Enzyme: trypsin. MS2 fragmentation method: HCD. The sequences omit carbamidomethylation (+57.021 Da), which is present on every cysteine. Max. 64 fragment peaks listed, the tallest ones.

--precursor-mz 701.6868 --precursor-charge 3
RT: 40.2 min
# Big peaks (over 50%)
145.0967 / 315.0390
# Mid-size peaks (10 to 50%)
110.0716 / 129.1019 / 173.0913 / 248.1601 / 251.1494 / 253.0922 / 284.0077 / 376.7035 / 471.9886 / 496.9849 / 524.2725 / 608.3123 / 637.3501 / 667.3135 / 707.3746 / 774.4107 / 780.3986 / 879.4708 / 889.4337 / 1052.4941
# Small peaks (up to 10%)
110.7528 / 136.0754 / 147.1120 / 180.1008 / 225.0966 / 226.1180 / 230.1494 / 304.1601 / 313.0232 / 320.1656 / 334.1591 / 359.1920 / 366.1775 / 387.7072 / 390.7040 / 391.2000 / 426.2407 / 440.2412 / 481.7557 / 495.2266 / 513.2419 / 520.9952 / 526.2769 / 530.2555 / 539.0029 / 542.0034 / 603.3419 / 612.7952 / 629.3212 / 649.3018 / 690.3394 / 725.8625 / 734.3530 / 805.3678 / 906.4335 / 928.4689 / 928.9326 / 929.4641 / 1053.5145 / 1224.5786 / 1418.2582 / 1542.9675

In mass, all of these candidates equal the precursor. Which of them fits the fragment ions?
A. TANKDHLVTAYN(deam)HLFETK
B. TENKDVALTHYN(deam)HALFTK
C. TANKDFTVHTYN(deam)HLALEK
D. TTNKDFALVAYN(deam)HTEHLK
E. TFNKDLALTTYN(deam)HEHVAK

A = TANKDHLVTAYN(deam)HLFETK. A count of matched b and y ions gives 20 for A, 3 for B, 3 for C, 1 for D and 1 for E.

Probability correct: 99%
Peak assignments: 110.0716 [H immonium]; 129.1019 [y1-H2O+]; 136.0754 [Y immonium]; 145.0967 [a2+]; 147.1120 [y1+]; 173.0913 [b2+]; 180.1008 [y3-H2O++]; 225.0966 [DH-CO internal]; 230.1494 [y2-H2O+]; 248.1601 [y2+]; 251.1494 [HL internal]; 253.0922 [DH internal]; 334.1591 [b6++]; 359.1920 [y3-H2O+]; 366.1775 [DHL internal]; 387.7072 [y6++]; 390.7040 [b7++]; 440.2412 [b8++]; 481.7557 [b9-H2O++]; 495.2266 [NKDH internal]; 513.2419 [N(deam)HLF internal]; 524.2725 [y4+]; 526.2769 [b10++]; 530.2555 [b5+]; 612.7952 [y10++]; 637.3501 [y5+]; 649.3018 [b6-H2O+]; 667.3135 [b6+]; 774.4107 [y6+]; 780.3986 [b7+]; 879.4708 [b8+]; 889.4337 [y7+]; 928.4689 [b16++]; 1052.4941 [y8+]; 1224.5786 [y10+]